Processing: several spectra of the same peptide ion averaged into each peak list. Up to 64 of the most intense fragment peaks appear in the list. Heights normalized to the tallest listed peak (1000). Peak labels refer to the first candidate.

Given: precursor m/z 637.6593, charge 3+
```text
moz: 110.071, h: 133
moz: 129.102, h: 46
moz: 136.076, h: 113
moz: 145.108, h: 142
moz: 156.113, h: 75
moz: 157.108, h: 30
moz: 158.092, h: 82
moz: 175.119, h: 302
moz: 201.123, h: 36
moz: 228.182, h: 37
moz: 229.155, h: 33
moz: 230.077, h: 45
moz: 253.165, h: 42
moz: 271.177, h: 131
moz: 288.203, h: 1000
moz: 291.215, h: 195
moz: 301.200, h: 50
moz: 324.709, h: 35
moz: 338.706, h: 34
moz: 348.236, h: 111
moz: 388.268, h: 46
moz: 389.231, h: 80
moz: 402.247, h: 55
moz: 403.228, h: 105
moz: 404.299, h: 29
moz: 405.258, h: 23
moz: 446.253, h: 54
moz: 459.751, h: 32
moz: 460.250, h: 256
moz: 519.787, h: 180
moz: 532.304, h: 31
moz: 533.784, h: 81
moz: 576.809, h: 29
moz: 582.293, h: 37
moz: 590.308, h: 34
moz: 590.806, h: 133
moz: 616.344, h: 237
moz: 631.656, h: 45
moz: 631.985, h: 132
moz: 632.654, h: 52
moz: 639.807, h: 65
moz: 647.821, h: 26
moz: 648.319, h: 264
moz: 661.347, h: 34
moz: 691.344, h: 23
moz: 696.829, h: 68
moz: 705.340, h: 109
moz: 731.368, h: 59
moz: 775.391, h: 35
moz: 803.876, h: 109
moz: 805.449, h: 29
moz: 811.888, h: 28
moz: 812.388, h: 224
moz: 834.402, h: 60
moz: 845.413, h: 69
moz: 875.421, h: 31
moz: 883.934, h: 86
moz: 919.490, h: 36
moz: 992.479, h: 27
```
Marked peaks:
y1 +R: 175.119
y2 +L: 288.203
y3 +D: 403.228
y5 +NV: 616.344
y6 +D: 731.368
y7 +N: 845.413
y8 +F: 992.479
y12++: 834.402
b3++ +(itraq4)-VC(cam)K(itraq4): 338.706
b4 +E: 805.449
b5 +N: 919.490
b5++: 460.250
b6++ +F: 533.784
b7++ +N: 590.806
b8++ +D: 648.319
b9++ +N: 705.340
b11++ +VD: 812.388
y1-H2O: 157.108
y1-NH3: 158.092
y2-NH3: 271.177
b7-NH3++: 582.293
b8-NH3++: 639.807
b9-NH3++: 696.829
b11-NH3++: 803.876
p-H2O+++: 631.656
p-NH3+++: 631.985
internal-ND: 230.077
internal-K(itraq4)E: 402.247
tag ion: 145.108
ID: (itraq4)-VC(cam)K(itraq4)ENFNDNVDLR, probability 0.99
Formula: C75[13C]6H131N23[15N]2O26S | Cleavages seen: 11 of 12 | Stretches of unproven order: C2-K3

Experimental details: The sample derives from Plasmodium falciparum. Fragmentation: HCD.